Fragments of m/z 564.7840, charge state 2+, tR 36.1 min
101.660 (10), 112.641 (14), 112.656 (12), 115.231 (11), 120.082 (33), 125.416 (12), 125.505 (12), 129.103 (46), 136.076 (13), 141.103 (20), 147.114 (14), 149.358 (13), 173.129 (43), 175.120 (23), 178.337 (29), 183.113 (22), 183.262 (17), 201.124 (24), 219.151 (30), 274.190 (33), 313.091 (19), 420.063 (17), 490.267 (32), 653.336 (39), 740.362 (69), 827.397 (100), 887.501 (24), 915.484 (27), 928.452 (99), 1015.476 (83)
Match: LSTSSYSQ[Deamidated]VR, 98%
PTMs: deamidation on Q8
Monoisotopic mass: 1127.5459 Da
Error: +6.7 ppm
Matched intensity: 62%
Peak annotations: 136.076 Imm-Y, 173.129 a2, 175.120 y1, 183.113 b2-H2O, 201.124 b2, 274.190 y2, 490.267 y4, 653.336 y5, 740.362 y6, 827.397 y7, 928.452 y8, 1015.476 y9

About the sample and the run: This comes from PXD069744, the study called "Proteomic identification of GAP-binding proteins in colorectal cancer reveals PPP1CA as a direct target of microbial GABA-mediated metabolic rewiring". The sample material stems from Homo sapiens. The study looks for proteins that bind glyceraldehyde-3-phosphate (GAP) in colorectal cancer cells, as part of work linking microbial GABA, TPI1-generated GAP and YAP signalling in obesity-associated colorectal cancer. RKO cell lysates were incubated with GAP or DMSO vehicle in a drug affinity responsive target stability (DARTS) experiment, with three replicates each, and analysed by label-free proteomics. Sample conditions: strain: RKO; material: cell lysate; health: colorectal cancer; treatment: glyceraldehyde 3-phosphate. The digesting enzyme was trypsin. The instrument in this experiment was Orbitrap Fusion Lumos; ions were fragmented by HCD.